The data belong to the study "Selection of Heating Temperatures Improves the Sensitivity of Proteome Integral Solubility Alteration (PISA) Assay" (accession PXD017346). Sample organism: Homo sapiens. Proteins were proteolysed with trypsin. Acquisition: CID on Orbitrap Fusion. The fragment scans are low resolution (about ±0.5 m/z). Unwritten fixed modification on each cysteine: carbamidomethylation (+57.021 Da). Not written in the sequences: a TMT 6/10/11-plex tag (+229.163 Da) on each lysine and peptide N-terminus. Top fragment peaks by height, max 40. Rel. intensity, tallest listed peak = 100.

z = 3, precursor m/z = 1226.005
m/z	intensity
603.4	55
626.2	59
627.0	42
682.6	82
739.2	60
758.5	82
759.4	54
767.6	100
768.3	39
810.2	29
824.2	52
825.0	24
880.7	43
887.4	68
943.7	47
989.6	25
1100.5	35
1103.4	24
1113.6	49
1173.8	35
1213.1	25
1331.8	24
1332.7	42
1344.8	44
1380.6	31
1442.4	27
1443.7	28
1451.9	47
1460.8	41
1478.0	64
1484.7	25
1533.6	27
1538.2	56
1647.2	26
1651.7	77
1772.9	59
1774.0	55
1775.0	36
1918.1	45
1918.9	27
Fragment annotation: 603.4 -> y3 +NLK, 989.6 -> y6 +CII, 1103.4 -> y7 +N, 1331.8 -> y9 +DL, 1460.8 -> y10 +E, 1772.9 -> y13 +PSQ, 1100.5 -> y18 2+, 758.5 -> b4, 1113.6 -> b7 +QLN, 626.2 -> b8 2+ +H, 682.6 -> b9 2+ +I, 739.2 -> b10 2+ +L, 1533.6 -> b11 +G, 767.6 -> b11 2+, 824.2 -> b12 2+ +I, 880.7 -> b13 2+ +L, 1443.7 -> y10-NH3, 943.7 -> b15-H2O 2+, 1647.2 -> b12 or y27-NH3 2+, 1774.0 -> y13 13C
Candidate peptides:
- HYLDQLNHILGILGSPSQEDLNCIINLK | 0.99
Explained intensity: 54% | Cleavages seen: 14 of 27 | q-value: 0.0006 | From protein: Mitogen-activated protein kinase 1 (MAPK1, P28482) | Protein positions: 232-259 | Protein's organism: Homo sapiens | Precursor neutral mass: 3674.993 Da | Residues whose order the peaks leave open: H1-D4, Q5-N7, G14-S15, P16-Q18, D20-L21, C23-I25, N26-K28